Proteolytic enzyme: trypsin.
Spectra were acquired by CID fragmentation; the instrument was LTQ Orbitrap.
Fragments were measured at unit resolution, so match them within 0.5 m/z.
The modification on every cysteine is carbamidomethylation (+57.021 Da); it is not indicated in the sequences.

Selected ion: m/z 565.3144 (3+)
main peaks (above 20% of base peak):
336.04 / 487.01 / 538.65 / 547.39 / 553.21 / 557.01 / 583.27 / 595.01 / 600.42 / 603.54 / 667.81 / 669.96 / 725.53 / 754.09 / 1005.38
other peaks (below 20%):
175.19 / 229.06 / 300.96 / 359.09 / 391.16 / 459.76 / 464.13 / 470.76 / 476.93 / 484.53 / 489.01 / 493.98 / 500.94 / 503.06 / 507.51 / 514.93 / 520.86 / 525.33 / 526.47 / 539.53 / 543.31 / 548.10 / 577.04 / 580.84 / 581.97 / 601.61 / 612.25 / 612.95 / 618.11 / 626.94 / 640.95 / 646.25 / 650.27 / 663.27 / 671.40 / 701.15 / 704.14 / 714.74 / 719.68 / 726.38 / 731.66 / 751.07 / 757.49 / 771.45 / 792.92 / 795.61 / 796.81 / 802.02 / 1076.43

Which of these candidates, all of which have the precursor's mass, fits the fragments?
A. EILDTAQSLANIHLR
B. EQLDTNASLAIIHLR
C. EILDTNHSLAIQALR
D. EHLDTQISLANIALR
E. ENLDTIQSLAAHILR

EILDTNHSLAIQALR, candidate C. The matched b and y ions number 9 for A, 4 for B, 13 for C, 6 for D and 5 for E.

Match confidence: 99%
Interpreted peaks: 175.19 -> y1; 359.09 -> y3; 487.01 -> y4; 538.65 -> b10-H2O^2; 547.39 -> b10^2; 583.27 -> y5-NH3; 600.42 -> y5; 601.61 -> y5 13C; 612.25 -> y11^2; 669.96 -> y12^2; 671.40 -> y6; 704.14 -> b13^2